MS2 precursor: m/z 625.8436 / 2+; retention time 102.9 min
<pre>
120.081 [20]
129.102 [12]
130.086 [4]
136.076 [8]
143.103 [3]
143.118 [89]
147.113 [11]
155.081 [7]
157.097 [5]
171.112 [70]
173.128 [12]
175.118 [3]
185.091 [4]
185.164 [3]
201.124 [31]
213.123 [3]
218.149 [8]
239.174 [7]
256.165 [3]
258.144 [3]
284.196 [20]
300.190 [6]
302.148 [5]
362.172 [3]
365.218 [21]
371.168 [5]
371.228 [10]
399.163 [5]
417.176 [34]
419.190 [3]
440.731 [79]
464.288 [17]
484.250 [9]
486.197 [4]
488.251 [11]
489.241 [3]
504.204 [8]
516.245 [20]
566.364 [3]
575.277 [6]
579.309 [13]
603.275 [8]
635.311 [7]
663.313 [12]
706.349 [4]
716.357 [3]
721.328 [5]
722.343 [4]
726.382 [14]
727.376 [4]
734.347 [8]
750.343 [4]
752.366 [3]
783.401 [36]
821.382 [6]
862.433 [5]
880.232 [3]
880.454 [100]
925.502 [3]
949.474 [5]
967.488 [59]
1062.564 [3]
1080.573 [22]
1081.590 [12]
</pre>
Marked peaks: 120.081 (F immonium), 129.102 (y1-H2O), 130.086 (y1-NH3), 143.118 (a2), 147.113 (y1), 155.081 (internal PG), 157.097 (internal SP-CO), 171.112 (b2), 185.091 (internal SP), 201.124 (y2-NH3), 218.149 (y2), 284.196 (b3), 300.190 (internal VIS), 302.148 (internal PGF), 362.172 (internal FDV), 365.218 (y3), 371.228 (b4), 417.176 (internal PGFD), 419.190 (internal GFDV), 440.731 (y8^2+), 464.288 (y4), 484.250 (y9^2+), 516.245 (internal PGFDV), 579.309 (y5), 663.313 (internal PGFDVF), 726.382 (y6), 783.401 (y7), 880.454 (y8), 949.474 (y9-H2O), 967.488 (y9), 1062.564 (y10-H2O), 1080.573 (y10)
Suggested sequence: AVISPGFDVFAK [99%]
Modifications: none; Molecular formula: C60H91N13O16; Explained intensity: 81%; Cleavages seen: 10 of 11; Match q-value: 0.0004; Protein: Complement C2 (C2, P06681); Order not shown by the fragments: A1-V2

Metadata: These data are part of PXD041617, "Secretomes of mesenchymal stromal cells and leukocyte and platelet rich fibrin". Source species: Homo sapiens. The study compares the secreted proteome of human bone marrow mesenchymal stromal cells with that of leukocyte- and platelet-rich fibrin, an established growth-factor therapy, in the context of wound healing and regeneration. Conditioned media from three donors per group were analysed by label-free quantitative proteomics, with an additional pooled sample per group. The sample: material: L-PRF conditioned medium; extract: conditioned medium, 3 kDa ultrafiltration. enzyme=trypsin. The measurements used LTQ Orbitrap Elite as the mass spectrometer and HCD for fragmentation.